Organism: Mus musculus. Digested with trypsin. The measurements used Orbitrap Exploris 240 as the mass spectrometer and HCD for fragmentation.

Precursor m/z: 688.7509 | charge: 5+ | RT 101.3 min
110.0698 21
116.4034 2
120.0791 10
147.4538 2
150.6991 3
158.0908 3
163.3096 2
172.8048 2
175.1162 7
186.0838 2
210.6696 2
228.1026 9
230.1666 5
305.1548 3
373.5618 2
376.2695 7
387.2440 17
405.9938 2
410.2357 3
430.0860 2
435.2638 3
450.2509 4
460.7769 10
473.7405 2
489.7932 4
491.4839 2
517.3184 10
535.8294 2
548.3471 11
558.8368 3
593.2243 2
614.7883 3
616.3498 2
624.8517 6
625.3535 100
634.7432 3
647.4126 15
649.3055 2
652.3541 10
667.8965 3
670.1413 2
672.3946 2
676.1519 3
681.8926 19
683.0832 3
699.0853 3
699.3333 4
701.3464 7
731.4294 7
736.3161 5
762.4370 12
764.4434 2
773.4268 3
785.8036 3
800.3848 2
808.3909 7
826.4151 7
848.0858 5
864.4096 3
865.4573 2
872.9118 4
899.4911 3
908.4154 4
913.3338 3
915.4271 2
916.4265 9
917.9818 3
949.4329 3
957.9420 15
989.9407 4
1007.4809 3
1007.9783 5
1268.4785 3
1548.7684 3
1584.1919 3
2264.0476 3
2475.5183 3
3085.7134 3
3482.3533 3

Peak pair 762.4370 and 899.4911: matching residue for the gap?
Subtraction gives 137.0541, which matches the residue mass of histidine (H) (137.0589).

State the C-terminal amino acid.
R (arginine).

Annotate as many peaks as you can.
110.0698 = H immonium; 120.0791 = F immonium; 158.0908 = y1-NH3; 175.1162 = y1; 230.1666 = tag ion; 305.1548 = y2-NH3; 387.2440 = b3 2+; 435.2638 = y3; 450.2509 = y7 2+; 460.7769 = b4 2+; 517.3184 = b5 2+; 548.3471 = y4; 558.8368 = b6-H2O 2+; 614.7883 = y10-NH3 2+; 616.3498 = b7-H2O 2+; 625.3535 = b7 2+; 647.4126 = y5; 681.8926 = b8 2+; 701.3464 = y11 2+; 731.4294 = b9 2+; 762.4370 = y6; 808.3909 = y13 2+; 872.9118 = y14 2+; 899.4911 = y7; 916.4265 = y15 2+; 957.9420 = y16-CH4SO 2+; 989.9407 = y16 2+

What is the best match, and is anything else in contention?
(+229.16)-AK(+229.16)DFLTDLVM(+15.99)SEVDRC(+57.02)GEHDVLIFR 0.99

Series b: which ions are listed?
b3, b4, b5, b7, b8 and b9.

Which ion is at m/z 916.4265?
m/z: 916.4265 | Ion: y15 2+ | Description: the last 15 residues (SEVDRCGEHDVLIFR), charge 2+

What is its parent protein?
RAS protein activator like 2 (Rasal2, E9PW37), residues 492 to 516.